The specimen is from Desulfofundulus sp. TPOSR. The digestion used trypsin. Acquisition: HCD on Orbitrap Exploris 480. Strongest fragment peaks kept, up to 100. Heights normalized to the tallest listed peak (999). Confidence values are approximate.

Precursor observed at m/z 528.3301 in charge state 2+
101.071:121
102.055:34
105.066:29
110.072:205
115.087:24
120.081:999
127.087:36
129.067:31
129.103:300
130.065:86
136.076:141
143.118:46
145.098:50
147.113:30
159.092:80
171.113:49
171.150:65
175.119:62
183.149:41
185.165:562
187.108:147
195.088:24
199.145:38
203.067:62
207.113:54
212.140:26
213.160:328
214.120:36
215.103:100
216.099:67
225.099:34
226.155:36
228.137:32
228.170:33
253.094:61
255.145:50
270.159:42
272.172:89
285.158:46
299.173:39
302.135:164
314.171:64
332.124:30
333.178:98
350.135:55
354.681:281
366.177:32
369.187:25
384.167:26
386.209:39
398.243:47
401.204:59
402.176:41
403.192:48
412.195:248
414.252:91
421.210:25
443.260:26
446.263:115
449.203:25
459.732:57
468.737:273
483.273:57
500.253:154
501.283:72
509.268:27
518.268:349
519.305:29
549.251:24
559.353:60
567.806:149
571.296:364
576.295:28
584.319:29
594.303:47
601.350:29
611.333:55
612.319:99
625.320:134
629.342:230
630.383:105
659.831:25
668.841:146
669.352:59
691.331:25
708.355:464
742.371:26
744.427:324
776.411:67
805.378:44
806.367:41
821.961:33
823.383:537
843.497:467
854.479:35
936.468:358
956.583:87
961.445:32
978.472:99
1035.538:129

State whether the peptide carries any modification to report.
Nope.

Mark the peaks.
imm(E) at 102.06, y1-H2O at 129.10, y1 at 147.11, a2 at 185.17, b2 at 213.16, y3 at 333.18, y4 at 446.26, y6 at 630.38, y7 at 744.43, y8 at 843.50, y9 at 956.58

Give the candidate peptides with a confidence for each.
VLVNAIIGEK
Probability: 99%

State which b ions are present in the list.
b2.

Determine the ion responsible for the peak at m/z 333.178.
m/z 333.178, ion y3, the last 3 residues (GEK), charge 1+.

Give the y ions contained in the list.
y1, y3, y4, y6, y7, y8 and y9.

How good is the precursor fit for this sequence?
The calculated m/z is 528.3266, so the error is +6.6 ppm.